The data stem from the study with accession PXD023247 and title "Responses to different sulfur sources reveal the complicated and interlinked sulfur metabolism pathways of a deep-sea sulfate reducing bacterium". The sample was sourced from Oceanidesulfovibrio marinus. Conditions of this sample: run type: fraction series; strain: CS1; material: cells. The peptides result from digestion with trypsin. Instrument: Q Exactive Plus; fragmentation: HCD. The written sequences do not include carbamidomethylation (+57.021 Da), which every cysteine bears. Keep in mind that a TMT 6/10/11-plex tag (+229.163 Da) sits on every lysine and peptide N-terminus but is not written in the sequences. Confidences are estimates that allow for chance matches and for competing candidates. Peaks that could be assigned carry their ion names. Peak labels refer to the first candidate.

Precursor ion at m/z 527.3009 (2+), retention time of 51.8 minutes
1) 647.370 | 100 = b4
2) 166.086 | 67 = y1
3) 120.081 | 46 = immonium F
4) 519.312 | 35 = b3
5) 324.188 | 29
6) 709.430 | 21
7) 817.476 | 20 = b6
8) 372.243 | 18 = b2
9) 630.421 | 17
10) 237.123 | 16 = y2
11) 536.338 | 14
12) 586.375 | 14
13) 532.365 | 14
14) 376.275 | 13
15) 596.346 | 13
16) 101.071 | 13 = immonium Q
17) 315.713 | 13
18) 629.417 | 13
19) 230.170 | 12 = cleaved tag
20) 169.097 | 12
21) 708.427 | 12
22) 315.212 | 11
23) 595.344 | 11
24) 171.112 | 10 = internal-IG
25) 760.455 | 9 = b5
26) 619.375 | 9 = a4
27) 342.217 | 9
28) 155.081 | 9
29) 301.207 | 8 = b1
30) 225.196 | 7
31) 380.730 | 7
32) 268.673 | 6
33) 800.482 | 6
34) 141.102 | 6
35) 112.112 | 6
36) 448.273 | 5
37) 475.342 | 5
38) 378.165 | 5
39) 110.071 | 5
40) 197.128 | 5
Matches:
  AAFQIGAF (high, 99%)
Mods: only the fixed ones | Backbone bonds with an ion: 7 of 7 | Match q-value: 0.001 | Source protein: Neelaredoxin (DQK91_14115, A0A6P1ZET7) | Residues: 67-74 | Protein's organism: Oceanidesulfovibrio marinus | Neutral mass: 1052.587 Da